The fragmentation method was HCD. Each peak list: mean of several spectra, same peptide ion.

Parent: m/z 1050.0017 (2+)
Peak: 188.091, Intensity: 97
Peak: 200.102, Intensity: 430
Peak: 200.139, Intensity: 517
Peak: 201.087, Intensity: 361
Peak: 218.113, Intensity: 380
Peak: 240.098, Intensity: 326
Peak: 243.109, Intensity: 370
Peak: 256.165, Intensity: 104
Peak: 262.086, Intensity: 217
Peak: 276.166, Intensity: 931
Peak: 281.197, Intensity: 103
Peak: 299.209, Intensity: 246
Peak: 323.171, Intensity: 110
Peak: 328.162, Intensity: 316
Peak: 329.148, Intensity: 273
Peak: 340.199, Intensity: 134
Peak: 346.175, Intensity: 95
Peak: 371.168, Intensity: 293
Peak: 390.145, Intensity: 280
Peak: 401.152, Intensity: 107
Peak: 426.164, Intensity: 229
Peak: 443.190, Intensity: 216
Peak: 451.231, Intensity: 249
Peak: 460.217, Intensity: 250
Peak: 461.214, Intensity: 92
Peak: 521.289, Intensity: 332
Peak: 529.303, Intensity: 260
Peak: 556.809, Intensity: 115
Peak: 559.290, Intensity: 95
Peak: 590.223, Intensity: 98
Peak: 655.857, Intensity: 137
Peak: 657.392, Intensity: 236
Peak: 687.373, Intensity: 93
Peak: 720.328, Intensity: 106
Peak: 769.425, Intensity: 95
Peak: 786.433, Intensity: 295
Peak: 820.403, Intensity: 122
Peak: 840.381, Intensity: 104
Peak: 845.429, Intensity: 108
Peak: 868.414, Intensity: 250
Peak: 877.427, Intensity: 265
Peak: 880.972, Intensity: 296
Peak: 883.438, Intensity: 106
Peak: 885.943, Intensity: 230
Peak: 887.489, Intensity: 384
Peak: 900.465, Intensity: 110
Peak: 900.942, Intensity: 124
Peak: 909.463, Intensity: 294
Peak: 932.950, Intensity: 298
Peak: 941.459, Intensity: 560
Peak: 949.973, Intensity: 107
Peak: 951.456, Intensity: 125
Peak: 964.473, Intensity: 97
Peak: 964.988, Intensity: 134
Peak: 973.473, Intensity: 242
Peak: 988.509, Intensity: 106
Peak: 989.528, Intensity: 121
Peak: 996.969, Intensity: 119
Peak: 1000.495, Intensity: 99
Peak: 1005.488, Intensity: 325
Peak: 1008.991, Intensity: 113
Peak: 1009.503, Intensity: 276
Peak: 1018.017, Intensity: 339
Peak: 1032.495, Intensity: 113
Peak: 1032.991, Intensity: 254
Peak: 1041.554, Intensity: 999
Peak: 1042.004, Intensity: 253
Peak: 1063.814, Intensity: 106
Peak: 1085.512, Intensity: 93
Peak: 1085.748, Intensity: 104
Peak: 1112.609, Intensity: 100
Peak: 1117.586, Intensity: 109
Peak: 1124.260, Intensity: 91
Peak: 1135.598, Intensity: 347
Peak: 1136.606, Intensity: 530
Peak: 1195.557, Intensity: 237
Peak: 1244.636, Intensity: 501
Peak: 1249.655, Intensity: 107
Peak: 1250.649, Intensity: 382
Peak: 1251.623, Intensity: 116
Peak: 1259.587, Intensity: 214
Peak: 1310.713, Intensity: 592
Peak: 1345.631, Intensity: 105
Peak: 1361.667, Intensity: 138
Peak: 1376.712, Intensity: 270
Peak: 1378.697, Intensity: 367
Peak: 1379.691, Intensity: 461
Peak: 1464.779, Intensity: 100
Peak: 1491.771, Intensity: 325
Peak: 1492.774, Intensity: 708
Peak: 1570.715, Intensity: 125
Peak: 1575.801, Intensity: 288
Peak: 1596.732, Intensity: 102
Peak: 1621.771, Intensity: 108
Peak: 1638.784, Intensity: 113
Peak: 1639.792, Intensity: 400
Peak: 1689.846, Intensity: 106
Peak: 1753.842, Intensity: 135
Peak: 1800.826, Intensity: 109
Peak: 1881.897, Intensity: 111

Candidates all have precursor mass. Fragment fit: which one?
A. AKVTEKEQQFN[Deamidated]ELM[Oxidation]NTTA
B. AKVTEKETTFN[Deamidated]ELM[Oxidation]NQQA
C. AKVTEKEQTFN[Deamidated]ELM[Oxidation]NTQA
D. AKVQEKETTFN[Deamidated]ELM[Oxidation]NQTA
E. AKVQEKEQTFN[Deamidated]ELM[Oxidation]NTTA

AKVTEKETTFN[Deamidated]ELM[Oxidation]NQQA, choice B. b and y ions matched: 8 for A, 24 for B, 11 for C, 4 for D and 4 for E.

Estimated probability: 95%
Explained peaks:
200.102: y_2-H2O
200.139: b_2
201.087: y_2-NH3
218.113: y_2
281.197: b_3-H2O
299.209: b_3
328.162: y_3-H2O
329.148: y_3-NH3
346.175: y_3
371.168: internal NQQ
390.145: internal M[Oxidation]NQ
443.190: y_4-NH3
460.217: y_4
461.214: y_4 iso1
529.303: b_5
559.290: b_10-H2O²⁺
590.223: y_5-NH3
657.392: b_6
720.328: y_6
769.425: b_7-NH3
786.433: b_7
820.403: b_14²⁺
868.414: b_15-H2O²⁺
877.427: b_15²⁺
887.489: b_8
932.950: b_16-NH3²⁺
941.459: b_16²⁺
988.509: b_9
989.528: b_9 iso1
996.969: b_17-NH3²⁺
1005.488: b_17²⁺
1018.017: precursor-CH4SO²⁺
1117.586: b_10-H2O
1135.598: b_10
1250.649: b_11
1361.667: b_12-H2O
1379.691: b_12
1464.779: a_13
1492.774: b_13
1570.715: y_13
1575.801: b_14-CH4SO
1621.771: b_14-H2O
1639.792: b_14
1689.846: b_15-CH4SO
1753.842: b_15
1800.826: y_15
1881.897: b_16